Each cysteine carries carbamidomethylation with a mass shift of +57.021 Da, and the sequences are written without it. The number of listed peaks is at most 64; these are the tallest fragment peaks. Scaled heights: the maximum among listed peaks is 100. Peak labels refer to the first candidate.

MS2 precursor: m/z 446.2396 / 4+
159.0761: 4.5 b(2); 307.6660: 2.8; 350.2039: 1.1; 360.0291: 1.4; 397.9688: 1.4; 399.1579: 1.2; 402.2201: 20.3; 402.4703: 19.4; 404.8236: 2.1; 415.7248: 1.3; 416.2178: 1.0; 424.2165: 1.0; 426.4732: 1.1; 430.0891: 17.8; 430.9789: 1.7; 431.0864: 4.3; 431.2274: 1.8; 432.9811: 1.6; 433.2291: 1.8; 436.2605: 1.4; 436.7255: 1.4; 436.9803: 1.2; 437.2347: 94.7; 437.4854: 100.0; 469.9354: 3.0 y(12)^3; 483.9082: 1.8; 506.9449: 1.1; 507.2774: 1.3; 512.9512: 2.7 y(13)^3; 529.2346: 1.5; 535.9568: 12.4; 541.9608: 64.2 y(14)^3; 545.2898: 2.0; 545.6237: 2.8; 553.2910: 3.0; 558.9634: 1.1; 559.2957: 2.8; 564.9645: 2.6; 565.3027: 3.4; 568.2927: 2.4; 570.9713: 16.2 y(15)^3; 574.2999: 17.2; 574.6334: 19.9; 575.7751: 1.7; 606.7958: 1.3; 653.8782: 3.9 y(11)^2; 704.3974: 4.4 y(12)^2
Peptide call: ASSETPRPQPVDKLEK, 90%
Molecular formula: C76H128N22O27
Calculated mass: 1780.9319 Da
Error: -1.5 ppm
Share of listed intensity explained: 22%
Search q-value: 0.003
From protein: RING finger protein 214 (Rnf214, Q8BFU3)
Organism: Mus musculus
Measured neutral mass: 1780.929 Da
Order not fixed by the main ion series: P6-K16

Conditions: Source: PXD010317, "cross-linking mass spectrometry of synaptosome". Source organism: Mus musculus. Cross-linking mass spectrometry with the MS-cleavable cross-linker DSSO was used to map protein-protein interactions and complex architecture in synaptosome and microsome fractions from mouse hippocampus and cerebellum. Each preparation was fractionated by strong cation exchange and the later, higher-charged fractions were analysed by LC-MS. Recorded for this sample: run type: fraction series; strain: C57BL/6; material: hippocampus; extract: synaptosome fraction; treatment: DSSO cross-linking; fraction: SCX fraction 17. Proteolysis was carried out with trypsin. How were the spectra acquired? On LTQ Orbitrap Elite, using CID.